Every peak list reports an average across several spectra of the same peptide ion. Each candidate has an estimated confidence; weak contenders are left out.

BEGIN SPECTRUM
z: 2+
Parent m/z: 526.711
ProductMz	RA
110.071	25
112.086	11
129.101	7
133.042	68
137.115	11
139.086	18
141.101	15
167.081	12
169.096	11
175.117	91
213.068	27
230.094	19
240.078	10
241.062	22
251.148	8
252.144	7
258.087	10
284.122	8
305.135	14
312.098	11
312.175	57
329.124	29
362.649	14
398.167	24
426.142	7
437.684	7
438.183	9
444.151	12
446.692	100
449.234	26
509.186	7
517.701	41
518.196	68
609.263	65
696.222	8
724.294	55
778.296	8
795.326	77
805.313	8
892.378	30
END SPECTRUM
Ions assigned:
- 175.117: y1
- 312.175: y2
- 449.234: y3
- 609.263: y4
- 305.135: y4(2+)
- 724.294: y5
- 362.649: y5(2+)
- 795.326: y6
- 398.167: y6(2+)
- 892.378: y7
- 446.692: y7(2+)
- 258.087: b2
- 329.124: b3
- 444.151: b4
- 778.296: y6-NH3
- 437.684: y7-H2O(2+)
- 438.183: y7-NH3(2+)
- 240.078: b2-H2O
- 426.142: b4-H2O
- 133.042: a1
- 230.094: a2
- 517.701: precursor-H2O(2+)
- 518.196: precursor-NH3(2+)
- 141.101: internal PA-CO
- 169.096: internal PA
- 284.122: internal PAD
- 110.071: imm H
- 112.086: imm R-NH3
Candidate peptides:
  C[+57.0215]PADC[+57.0215]HHR, probability 99%
Modified residues: carbamidomethylation on C1 and carbamidomethylation on C5
Formula: C40H61N17O13S2
Matched intensity: 86%
Order not fixed by the main ion series: none

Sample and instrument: Organism: Mus musculus. Fragmented by HCD.